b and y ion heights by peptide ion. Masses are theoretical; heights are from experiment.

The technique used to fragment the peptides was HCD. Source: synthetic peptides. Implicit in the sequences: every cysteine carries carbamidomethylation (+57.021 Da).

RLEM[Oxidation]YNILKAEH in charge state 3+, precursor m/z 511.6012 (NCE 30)
[
156.077, 81 y1
200.121, 1 b3²⁺
242.629, 5 y4²⁺
270.192, 10 b2
273.639, 15 b4²⁺
285.119, 16 y2
299.171, 21 y5²⁺
355.171, 5 b5²⁺
355.713, 13 y6²⁺
356.156, 56 y3
399.235, 29 b3
412.192, 30 b6²⁺
412.735, 6 y7²⁺
468.734, 15 b7²⁺
484.251, 87 y4
494.267, 9 y8²⁺
546.270, 78 b4
589.324, 1 b9²⁺
597.336, 100 y5
624.842, 8 b10²⁺
688.848, 3 y11²⁺
689.363, 21 b11²⁺
709.334, 25 b5
710.420, 22 y6
823.377, 57 b6
936.461, 22 b7
987.526, 3 y8
1049.545, 11 b8
]

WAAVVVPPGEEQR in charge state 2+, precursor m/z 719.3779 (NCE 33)
[
175.119, 3 y1
258.124, 21 b2
303.178, 6 y2
329.161, 37 b3
406.698, 8 y7²⁺
428.229, 23 b4
432.220, 2 y3
527.298, 19 b5
618.284, 4 y5
626.366, 4 b6
715.337, 7 y6
812.390, 100 y7
911.458, 31 y8
1010.527, 31 y9
1109.595, 8 y10
1180.632, 8 y11
1251.669, 2 y12
]

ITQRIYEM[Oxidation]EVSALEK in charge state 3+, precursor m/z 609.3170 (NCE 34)
[
147.113, 75 y1
215.139, 40 b2
250.153, 4 b4²⁺
276.155, 53 y2
306.695, 2 b5²⁺
389.239, 39 y3
452.748, 8 b7²⁺
460.277, 28 y4
461.731, 3 y8²⁺
499.299, 37 b4
526.266, 6 b8²⁺
547.309, 100 y5
590.787, 3 b9²⁺
612.383, 21 b5
646.377, 43 y6
742.377, 11 y12²⁺
775.420, 55 y7
806.406, 38 y13²⁺
840.419, 4 b14²⁺
856.930, 64 y14²⁺
904.489, 36 b7
922.455, 13 y8
1051.498, 14 y9
1180.567, 10 b9
1437.704, 6 b12
]

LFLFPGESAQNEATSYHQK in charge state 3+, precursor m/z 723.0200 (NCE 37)
[
147.113, 3 y1
261.160, 100 b2
275.171, 9 y2
374.244, 19 b3
412.230, 18 y3
575.294, 6 y4
662.326, 10 y5
763.373, 11 y6
775.348, 2 y14²⁺
823.874, 16 y15²⁺
834.410, 12 y7
897.408, 2 y16²⁺
963.453, 6 y8
1077.496, 9 y9
1205.555, 3 y10
1276.592, 3 y11
1363.624, 4 y12
1549.688, 3 y14
1646.740, 1 y15
]

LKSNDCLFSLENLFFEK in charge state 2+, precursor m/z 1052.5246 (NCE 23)
[
423.224, 50 y3
558.288, 100 b5
978.471, 50 b8
1126.578, 100 y9
1273.646, 50 y10
]

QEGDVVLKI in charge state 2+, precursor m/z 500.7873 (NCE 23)
[
132.102, 30 y1
258.108, 27 b2
260.197, 100 y2
286.213, 2 y5²⁺
372.237, 4 y7²⁺
373.281, 64 y3
430.157, 4 b4
435.240, 16 b8²⁺
472.349, 77 y4
529.225, 4 b5
571.418, 37 y5
628.294, 13 b6
686.445, 7 y6
741.378, 23 b7
743.466, 73 y7
869.473, 4 b8
872.509, 11 y8
]